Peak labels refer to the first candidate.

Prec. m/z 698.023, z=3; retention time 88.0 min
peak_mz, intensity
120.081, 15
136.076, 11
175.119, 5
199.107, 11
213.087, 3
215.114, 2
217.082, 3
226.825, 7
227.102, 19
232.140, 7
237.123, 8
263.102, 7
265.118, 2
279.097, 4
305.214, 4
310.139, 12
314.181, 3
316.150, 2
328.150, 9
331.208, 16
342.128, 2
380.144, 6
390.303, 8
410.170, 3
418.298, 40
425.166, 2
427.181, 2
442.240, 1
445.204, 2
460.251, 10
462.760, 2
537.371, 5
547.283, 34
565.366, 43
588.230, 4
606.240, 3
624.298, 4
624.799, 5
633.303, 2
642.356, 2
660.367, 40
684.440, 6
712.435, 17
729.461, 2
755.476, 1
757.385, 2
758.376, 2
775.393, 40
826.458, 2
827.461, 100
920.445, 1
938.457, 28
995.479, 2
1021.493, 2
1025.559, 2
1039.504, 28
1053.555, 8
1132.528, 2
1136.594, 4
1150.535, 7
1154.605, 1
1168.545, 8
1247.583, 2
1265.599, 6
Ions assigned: 120.081 is Imm-F, 136.076 is Imm-Y, 175.119 is y1, 199.107 is internal PE-CO, 213.087 is internal DP, 215.114 is y2-NH3, 217.082 is internal SE, 227.102 is internal PE, 232.140 is y2, 237.123 is internal TY-CO, 263.102 is internal FD, 265.118 is internal TY, 279.097 is internal YD, 305.214 is tag ion, 310.139 is internal PET-H2O, 314.181 is y3-NH3, 316.150 is internal DLS, 328.150 is internal PET, 331.208 is y3, 342.128 is internal DPE, 380.144 is internal TYD, 390.303 is a1, 410.170 is internal FFD, 418.298 is b1, 442.240 is y4-H2O, 460.251 is y4, 537.371 is a2, 547.283 is y5, 565.366 is b2, 606.240 is internal PETYD, 624.298 is y11-H2O²⁺, 624.799 is y11-H2O²⁺ iso1, 633.303 is y11²⁺, 642.356 is y6-H2O, 660.367 is y6, 684.440 is a3, 712.435 is b3, 757.385 is y7-H2O, 775.393 is y7, 827.461 is b4, 920.445 is y8-H2O, 938.457 is y8, 1021.493 is y9-H2O, 1025.559 is a6, 1039.504 is y9, 1053.555 is b6, 1136.594 is b7-H2O, 1150.535 is y10-H2O, 1154.605 is b7, 1168.545 is y10, 1247.583 is y11-H2O, 1265.599 is y11
Assignment: [TMTpro]-LFFDPETYDLSEVGR
Estimated probability: 99%
Calculated monoisotopic mass: 2091.0485 Da
Explained intensity: 95%
Cleavages seen: 14 of 14
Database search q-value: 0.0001
From protein: DNA-directed RNA polymerase subunit beta (rpoB, Q6MJ09)
Position in protein: 408-422
Protein's organism: Bdellovibrio bacteriovorus
Observed mass: 2091.047 Da

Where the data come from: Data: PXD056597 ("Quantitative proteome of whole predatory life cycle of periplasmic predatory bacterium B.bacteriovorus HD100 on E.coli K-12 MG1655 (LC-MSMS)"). In terms of species, the sample is from Bdellovibrio bacteriovorus HD100. Sample conditions: strain: HD100 and K-12 MG1655; material: cell pellet; genotype: wild type; medium: Ca/HEPES buffer. The proteins had been digested by trypsin. Acquisition instrument: Orbitrap Fusion Lumos.